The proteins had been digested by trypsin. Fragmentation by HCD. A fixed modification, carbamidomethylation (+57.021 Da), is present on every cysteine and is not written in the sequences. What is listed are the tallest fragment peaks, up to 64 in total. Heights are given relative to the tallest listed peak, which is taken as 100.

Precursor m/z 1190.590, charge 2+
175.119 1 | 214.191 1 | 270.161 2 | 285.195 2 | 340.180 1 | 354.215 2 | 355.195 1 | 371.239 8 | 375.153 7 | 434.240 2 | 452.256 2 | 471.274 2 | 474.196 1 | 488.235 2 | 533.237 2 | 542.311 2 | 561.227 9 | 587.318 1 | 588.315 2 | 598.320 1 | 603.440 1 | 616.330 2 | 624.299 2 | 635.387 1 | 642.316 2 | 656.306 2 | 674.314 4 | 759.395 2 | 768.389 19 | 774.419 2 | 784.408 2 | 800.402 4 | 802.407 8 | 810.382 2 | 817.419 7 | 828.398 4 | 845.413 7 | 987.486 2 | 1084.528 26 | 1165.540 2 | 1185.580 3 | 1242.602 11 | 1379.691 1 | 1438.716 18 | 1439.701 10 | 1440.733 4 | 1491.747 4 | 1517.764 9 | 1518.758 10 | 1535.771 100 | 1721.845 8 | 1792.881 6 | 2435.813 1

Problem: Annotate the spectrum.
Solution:
m/z 175.12: y1
m/z 285.20: b2
m/z 354.22: b3-H2O
m/z 355.20: b3-NH3
m/z 371.24: y3
m/z 375.15: int. SSEA
m/z 474.20: int. SEAW
m/z 587.32: y5
m/z 598.32: b11^2
m/z 642.32: b6-NH3
m/z 759.40: y15-H2O^2
m/z 768.39: y15^2
m/z 817.42: a7
m/z 828.40: b7-NH3
m/z 845.41: b7
m/z 987.49: y9
m/z 1084.53: y10
m/z 1185.58: y11
m/z 1242.60: y12
m/z 1438.72: y14
m/z 1517.76: y15-H2O
m/z 1518.76: y15-NH3
m/z 1535.77: y15
m/z 1721.85: y16
m/z 1792.88: y17

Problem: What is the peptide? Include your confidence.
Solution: [+43.0058]-KISSEAWPPVGTPPSSESEPVR
Reliability: confident, 99%
Other possibilities: none close

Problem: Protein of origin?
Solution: Hematopoietic lineage cell-specific protein (HCLS1, P14317), residues 297 to 318.

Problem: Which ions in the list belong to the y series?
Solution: y1, y3, y5, y9, y10, y11, y12, y14, y15, y16 and y17.

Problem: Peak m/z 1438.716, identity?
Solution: The signal at m/z 1438.716 is annotated y14: the last 14 residues (PVGTPPSSESEPVR), charge 1+.